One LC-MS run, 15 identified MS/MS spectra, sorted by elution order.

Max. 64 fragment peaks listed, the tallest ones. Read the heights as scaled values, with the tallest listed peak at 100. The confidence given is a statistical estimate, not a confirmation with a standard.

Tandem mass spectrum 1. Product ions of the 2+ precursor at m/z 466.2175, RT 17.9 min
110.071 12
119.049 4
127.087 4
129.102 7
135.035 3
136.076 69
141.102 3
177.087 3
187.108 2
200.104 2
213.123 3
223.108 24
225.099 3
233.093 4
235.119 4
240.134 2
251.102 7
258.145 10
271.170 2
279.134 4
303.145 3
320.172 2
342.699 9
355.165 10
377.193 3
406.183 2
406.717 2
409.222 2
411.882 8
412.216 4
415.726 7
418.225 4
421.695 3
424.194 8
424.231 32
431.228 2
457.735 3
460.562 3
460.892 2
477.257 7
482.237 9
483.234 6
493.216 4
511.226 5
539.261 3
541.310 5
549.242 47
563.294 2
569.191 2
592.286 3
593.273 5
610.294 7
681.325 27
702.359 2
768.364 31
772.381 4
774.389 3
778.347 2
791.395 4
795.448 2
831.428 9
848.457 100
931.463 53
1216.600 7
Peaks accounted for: 110.07 (imm(H)) | 136.08 (imm(Y)) | 223.11 (a2) | 233.09 (b2-H2O) | 240.13 (y3-H2O) | 251.10 (b2) | 258.15 (y3) | 377.19 (y4-H2O) | 421.70 (b8++) | 424.19 (int(AQSH)) | 482.24 (y5) | 592.29 (y6-H2O) | 593.27 (y6-NH3) | 610.29 (y6) | 681.33 (y7) | 768.36 (y8)
Candidate sequences:
1. YSAQSHPAA [confident, 99%]

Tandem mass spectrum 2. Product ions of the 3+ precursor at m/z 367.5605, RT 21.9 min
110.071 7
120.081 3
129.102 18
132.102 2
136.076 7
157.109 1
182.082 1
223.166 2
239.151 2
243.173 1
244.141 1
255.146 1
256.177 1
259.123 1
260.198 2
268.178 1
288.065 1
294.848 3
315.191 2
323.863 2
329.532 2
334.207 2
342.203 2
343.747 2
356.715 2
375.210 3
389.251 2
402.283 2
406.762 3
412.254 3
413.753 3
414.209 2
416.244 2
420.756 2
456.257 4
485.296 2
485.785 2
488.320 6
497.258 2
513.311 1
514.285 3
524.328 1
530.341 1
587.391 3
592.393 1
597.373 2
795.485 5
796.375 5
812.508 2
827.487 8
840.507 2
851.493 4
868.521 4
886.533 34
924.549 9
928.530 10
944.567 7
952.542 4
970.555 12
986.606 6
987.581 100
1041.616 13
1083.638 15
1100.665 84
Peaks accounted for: 132.10 (y1) | 244.14 (b2) | 356.72 (b6++) | 389.25 (y3) | 420.76 (y7-NH3++) | 488.32 (y4) | 497.26 (b4-NH3) | 514.29 (b4) | 587.39 (y5) | 840.51 (y7-NH3) | 851.49 (b7-NH3) | 868.52 (b7) | 944.57 (y8) | 952.54 (b8-NH3) | 1100.67 (parent)
Candidate sequences:
1. RSNRVVRTL [probable, 90%]

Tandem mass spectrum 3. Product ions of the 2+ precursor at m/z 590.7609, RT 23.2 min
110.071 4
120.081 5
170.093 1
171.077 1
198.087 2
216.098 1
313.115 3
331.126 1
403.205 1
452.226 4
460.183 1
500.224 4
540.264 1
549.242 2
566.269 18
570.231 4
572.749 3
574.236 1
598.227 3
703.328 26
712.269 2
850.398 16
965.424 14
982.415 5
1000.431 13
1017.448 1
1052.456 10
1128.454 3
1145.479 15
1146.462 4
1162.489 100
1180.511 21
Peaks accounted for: 110.07 (imm(H)) | 120.08 (imm(F)) | 198.09 (b2-H2O) | 216.10 (b2) | 313.12 (b3-H2O) | 331.13 (b3) | 452.23 (y3) | 460.18 (b4-H2O) | 500.22 (b8++) | 549.24 (y4-NH3) | 566.27 (y4) | 598.23 (b5-NH3) | 703.33 (y5) | 712.27 (b6-NH3) | 850.40 (y6) | 965.42 (y7) | 982.42 (b8-NH3) | 1052.46 (y8) | 1180.51 (parent)
Candidate sequences:
1. QSDFHNNRY [confident, 99%]

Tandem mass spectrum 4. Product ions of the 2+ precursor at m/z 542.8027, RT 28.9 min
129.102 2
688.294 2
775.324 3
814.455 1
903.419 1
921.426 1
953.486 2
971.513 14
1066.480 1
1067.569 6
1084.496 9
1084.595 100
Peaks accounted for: 814.46 (y7) | 953.49 (b8) | 1084.60 (parent)
Candidate sequences:
1. NRNQGLNRL [probable, 90%]

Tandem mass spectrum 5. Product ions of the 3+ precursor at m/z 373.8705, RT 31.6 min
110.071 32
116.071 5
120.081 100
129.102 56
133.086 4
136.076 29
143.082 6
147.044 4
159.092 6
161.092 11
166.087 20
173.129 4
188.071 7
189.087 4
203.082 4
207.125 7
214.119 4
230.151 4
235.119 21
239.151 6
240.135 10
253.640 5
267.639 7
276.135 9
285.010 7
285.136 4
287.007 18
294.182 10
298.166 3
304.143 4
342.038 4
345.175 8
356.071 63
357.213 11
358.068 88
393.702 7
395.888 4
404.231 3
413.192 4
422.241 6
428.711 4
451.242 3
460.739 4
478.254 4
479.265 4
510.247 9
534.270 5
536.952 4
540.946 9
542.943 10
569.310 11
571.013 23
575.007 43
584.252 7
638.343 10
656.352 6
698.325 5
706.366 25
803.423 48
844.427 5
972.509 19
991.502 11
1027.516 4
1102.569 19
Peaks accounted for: 110.07 (imm(H)) | 120.08 (imm(F)) | 166.09 (y1) | 230.15 (b2) | 267.64 (b5-NH3++) | 294.18 (y2) | 345.18 (y5-NH3++) | 393.70 (y6-NH3++) | 404.23 (y3-H2O) | 413.19 (int(HFQ)) | 422.24 (y3) | 510.25 (int(PHFQ)) | 534.27 (b5-NH3) | 569.31 (y4) | 638.34 (int(PHFQK)) | 706.37 (y5) | 803.42 (y6) | 991.50 (y8)
Candidate sequences:
1. KTSPHFQKF [confident, 99%]

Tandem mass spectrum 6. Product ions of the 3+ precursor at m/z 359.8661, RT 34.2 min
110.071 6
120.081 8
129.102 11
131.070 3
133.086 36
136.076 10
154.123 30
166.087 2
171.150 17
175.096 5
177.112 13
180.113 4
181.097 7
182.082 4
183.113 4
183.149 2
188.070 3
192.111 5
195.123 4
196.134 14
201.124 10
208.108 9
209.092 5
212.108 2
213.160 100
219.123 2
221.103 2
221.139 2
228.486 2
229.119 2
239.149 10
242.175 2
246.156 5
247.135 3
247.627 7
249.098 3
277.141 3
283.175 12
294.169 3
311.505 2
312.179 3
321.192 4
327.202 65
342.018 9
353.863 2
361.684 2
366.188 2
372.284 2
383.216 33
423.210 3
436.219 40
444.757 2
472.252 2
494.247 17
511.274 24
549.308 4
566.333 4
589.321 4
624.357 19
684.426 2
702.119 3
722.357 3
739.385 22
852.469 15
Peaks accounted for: 110.07 (imm(H)) | 192.11 (y3++) | 208.11 (b2-H2O) | 209.09 (b2-NH3) | 246.16 (y2) | 247.14 (y6+++) | 247.63 (y4-NH3++) | 321.19 (b3-H2O) | 353.86 (parent-H2O+++) | 361.68 (y6-NH3++) | 366.19 (y3-NH3) | 383.22 (y3) | 436.22 (b4-H2O) | 494.25 (y4-NH3) | 511.27 (y4) | 549.31 (b5-H2O) | 624.36 (y5) | 722.36 (y6-NH3) | 739.39 (y6) | 852.47 (y7)
Candidate sequences:
1. QPLDLQHRA [confident, 99%]

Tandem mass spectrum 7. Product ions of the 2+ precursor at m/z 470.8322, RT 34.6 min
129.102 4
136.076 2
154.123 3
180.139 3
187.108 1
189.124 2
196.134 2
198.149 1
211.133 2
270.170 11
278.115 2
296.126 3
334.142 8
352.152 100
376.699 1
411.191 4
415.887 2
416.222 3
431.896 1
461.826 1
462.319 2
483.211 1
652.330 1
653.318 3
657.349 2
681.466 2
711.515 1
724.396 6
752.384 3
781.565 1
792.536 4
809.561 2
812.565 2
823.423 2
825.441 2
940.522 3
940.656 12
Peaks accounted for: 461.83 (parent-H2O++) | 462.32 (parent-NH3++) | 711.52 (y6) | 781.57 (a7) | 792.54 (b7-NH3) | 809.56 (b7) | 812.57 (y7) | 940.66 (parent)
Candidate sequences:
1. KTKKPLLI [probable, 85%]

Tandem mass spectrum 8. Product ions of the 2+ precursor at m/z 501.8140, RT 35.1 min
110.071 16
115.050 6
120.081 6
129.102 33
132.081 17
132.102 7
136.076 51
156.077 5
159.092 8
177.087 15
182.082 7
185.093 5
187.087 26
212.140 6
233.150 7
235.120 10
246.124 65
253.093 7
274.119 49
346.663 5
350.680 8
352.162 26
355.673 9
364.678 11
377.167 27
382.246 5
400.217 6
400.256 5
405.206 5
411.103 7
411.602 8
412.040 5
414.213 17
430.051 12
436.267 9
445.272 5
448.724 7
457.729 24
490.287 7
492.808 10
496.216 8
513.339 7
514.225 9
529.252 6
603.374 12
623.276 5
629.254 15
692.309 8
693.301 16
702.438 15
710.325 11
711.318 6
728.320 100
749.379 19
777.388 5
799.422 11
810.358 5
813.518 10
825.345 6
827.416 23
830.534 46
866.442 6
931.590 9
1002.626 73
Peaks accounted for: 132.10 (y1) | 233.15 (y2) | 382.25 (b4-H2O) | 400.26 (b4) | 436.27 (b8++) | 490.29 (y4) | 492.81 (parent-H2O++) | 513.34 (b5) | 603.37 (y5) | 702.44 (y6) | 813.52 (y7-NH3) | 830.53 (y7) | 931.59 (y8) | 1002.63 (parent)
Candidate sequences:
1. ATKVIKETL [confident, 99%]

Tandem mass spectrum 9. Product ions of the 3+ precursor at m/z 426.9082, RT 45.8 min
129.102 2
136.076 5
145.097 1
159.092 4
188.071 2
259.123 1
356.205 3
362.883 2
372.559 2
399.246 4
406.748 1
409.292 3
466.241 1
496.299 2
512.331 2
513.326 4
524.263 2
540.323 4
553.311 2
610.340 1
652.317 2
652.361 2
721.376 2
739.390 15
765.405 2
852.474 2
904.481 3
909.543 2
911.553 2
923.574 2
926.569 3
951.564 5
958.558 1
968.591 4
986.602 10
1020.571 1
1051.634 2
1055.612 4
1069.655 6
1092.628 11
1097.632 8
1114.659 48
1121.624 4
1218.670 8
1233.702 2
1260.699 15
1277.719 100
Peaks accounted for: 136.08 (imm(Y)) | 159.09 (imm(W)) | 356.21 (b4) | 512.33 (a6) | 524.26 (y3) | 540.32 (b6) | 652.36 (y4) | 721.38 (y5-H2O) | 739.39 (y5) | 852.47 (y6) | 911.55 (b9)
Candidate sequences:
1. RAAGALSKRYW [probable, 90%]
Likely also present: RTVRIWRQY (3+, m/z 426.58): 466.24 (y3) | 513.33 (b4) | 652.32 (y4) | 765.41 (y5) | 968.59 (b7) | 1020.57 (y7) | 1121.62 (y8)

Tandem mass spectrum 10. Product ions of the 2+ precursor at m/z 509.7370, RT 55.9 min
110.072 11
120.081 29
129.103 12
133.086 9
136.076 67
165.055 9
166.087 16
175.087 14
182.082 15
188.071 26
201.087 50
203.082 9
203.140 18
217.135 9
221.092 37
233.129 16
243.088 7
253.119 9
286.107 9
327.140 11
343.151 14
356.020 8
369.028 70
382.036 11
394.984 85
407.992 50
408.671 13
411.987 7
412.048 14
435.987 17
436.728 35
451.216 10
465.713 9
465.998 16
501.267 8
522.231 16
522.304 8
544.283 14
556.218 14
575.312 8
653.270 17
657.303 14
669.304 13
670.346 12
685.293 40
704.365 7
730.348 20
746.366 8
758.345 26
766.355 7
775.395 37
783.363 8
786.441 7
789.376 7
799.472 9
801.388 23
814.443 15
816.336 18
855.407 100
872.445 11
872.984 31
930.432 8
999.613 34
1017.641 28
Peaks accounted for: 110.07 (imm(H)) | 136.08 (imm(Y)) | 203.14 (y2) | 233.13 (a2) | 343.15 (b6++) | 408.67 (b7++) | 522.23 (int(PTADH)) | 653.27 (int(PTADHM)) | 657.30 (y6) | 685.29 (b6) | 758.35 (y7) | 816.34 (b7) | 855.41 (y8)
Candidate sequences:
1. YPTADHMLA [confident, 99%]

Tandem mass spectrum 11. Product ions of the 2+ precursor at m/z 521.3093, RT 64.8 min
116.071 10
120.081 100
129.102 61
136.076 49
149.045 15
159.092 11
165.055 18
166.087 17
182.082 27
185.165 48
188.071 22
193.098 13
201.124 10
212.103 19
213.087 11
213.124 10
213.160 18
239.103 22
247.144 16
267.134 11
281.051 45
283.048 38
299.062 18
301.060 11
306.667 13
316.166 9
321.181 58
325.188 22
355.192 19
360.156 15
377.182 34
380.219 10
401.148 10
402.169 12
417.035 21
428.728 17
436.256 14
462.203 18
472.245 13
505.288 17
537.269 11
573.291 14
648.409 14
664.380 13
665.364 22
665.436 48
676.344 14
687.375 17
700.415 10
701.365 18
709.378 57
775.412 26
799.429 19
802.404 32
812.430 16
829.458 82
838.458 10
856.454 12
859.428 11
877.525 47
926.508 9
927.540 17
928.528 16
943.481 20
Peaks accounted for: 120.08 (imm(F)) | 166.09 (y1) | 185.17 (a2) | 213.16 (b2) | 325.19 (int(PLN)) | 360.16 (y3-NH3) | 377.18 (y3) | 648.41 (b6-NH3) | 665.44 (b6) | 701.37 (y6) | 812.43 (y7-NH3) | 829.46 (y7) | 928.53 (y8)
Candidate sequences:
1. IVKPLNPNF [confident, 99%]

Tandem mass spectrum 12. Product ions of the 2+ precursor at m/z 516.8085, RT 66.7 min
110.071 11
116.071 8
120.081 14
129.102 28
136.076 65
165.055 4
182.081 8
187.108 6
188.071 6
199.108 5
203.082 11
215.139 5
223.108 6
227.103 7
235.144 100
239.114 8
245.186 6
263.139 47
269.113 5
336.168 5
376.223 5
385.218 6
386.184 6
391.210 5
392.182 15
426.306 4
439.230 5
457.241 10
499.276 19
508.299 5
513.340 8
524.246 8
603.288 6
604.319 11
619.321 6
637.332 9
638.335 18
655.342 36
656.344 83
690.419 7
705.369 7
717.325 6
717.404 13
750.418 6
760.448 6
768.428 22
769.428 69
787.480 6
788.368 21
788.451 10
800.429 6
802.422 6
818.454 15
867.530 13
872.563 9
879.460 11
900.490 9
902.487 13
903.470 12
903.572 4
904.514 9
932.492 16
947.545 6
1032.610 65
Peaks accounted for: 120.08 (imm(F)) | 199.11 (b2-NH3) | 392.18 (y3) | 508.30 (parent-NH3++) | 867.53 (b8) | 904.51 (y8) | 1032.61 (parent)
Candidate sequences:
1. KSLAKLPEF [probable, 90%]
Likely also present: VYLPTHTSL (2+, m/z 515.78): 263.14 (b2) | 376.22 (b3) | 457.24 (y4) | 655.34 (y6) | 768.43 (y7)

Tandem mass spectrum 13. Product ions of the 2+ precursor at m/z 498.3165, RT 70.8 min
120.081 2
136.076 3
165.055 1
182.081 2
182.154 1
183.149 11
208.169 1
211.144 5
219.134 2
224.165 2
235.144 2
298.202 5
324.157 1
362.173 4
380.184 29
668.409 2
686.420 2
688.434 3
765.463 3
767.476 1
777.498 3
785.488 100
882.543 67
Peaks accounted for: 183.15 (a2) | 211.14 (b2) | 219.13 (y2) | 668.41 (int(PLRTVT)) | 688.43 (y6) | 767.48 (y7-H2O) | 777.50 (b7) | 785.49 (y7) | 882.54 (y8)
Candidate sequences:
1. LPPLRTVTV [confident, 99%]

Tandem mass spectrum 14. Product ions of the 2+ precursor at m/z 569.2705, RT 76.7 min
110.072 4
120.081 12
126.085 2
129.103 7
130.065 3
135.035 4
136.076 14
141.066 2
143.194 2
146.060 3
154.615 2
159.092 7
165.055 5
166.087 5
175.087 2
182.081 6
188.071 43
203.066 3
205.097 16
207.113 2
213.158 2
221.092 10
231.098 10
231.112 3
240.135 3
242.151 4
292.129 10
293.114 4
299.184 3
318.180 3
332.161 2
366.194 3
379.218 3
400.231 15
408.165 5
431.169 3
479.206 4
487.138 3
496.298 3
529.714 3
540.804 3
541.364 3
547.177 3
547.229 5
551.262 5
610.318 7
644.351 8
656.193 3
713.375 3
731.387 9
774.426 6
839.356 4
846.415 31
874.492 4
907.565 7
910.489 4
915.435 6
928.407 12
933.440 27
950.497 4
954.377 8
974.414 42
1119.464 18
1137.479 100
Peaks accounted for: 120.08 (imm(F)) | 159.09 (imm(W)) | 205.10 (y1) | 240.14 (b5-H2O++) | 292.13 (y2) | 299.18 (b3) | 332.16 (int(PFS)) | 366.19 (b7++) | 400.23 (b4) | 644.35 (b6) | 713.38 (b7-H2O) | 731.39 (b7) | 839.36 (y7) | 846.42 (b8) | 915.44 (b9-H2O) | 933.44 (b9)
Candidate sequences:
1. RAATPFSDSW [confident, 99%]

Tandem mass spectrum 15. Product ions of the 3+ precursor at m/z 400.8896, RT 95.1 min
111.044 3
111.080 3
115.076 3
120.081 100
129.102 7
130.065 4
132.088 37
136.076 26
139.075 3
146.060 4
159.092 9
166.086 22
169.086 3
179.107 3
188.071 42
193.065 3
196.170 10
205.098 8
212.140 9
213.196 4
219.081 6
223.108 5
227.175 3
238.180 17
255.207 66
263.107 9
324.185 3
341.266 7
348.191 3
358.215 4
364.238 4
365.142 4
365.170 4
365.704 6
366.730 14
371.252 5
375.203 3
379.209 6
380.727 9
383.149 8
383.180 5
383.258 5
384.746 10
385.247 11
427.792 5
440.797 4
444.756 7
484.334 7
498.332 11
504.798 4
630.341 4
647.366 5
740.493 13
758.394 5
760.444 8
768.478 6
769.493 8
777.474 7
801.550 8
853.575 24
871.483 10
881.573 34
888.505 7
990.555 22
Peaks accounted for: 120.08 (imm(F)) | 166.09 (y1) | 324.19 (b5++) | 380.73 (b6++) | 444.76 (b7++) | 630.34 (b5-NH3) | 647.37 (b5) | 760.44 (b6) | 871.48 (b7-NH3) | 888.51 (b7)
Candidate sequences:
1. KSRQFLQFF [confident, 99%]

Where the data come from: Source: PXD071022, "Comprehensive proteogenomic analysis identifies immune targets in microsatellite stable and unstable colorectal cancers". Source organism: Homo sapiens. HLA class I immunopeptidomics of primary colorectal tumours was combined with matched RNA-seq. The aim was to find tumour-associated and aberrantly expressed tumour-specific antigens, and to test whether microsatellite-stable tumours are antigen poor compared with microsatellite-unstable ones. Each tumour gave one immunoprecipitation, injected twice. Recorded for this sample: material: primary tumor tissue (colon); clinical group: colorectal adenocarcinoma; extract: HLA class I peptides (W6/32 immunoprecipitation). The peptides under study were measured in the absence of a protease digestion step. Measured on Orbitrap Ascend.